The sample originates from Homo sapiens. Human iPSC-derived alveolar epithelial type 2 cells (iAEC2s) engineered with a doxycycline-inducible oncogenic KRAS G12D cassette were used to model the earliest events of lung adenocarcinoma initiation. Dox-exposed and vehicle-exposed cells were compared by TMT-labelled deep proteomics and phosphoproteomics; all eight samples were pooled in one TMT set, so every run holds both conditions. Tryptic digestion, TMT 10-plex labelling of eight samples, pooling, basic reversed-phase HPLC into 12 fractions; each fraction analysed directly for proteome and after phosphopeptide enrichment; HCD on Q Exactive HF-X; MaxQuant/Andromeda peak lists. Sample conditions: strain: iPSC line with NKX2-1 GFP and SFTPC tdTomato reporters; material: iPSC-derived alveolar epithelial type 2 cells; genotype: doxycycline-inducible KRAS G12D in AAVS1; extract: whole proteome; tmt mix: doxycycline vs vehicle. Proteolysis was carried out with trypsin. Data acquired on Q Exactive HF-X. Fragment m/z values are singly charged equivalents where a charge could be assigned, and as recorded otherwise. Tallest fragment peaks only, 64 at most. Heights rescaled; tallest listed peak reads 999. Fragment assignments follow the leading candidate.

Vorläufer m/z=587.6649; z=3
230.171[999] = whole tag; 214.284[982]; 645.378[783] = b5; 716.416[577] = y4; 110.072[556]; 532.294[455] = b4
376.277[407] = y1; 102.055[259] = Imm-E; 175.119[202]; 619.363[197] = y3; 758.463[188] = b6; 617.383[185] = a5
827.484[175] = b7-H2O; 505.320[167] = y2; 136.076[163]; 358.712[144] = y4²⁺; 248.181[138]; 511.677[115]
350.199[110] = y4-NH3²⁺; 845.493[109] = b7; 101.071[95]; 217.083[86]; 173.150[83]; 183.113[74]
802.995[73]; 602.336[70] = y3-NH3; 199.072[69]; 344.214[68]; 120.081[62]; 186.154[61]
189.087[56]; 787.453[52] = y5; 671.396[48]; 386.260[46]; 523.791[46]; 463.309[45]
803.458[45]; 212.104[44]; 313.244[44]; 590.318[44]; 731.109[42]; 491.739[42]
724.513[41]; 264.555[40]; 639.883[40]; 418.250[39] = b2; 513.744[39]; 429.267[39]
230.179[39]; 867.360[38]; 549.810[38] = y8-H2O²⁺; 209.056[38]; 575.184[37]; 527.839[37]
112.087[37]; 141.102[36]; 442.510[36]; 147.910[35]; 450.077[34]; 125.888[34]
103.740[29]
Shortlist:
1. (tmt)-TSGGLLSEAPNEK(tmt) (0.99)
Chemical formula: C70[13C]8H131N17[15N]2O26
Monoisotopic mass: 1759.9722 Da
Precursor error: +0.4 ppm
Share of listed intensity explained: 56%
Taxon: Homo sapiens
Observed mass: 1759.973 Da
Stretches of unproven order: T1-S2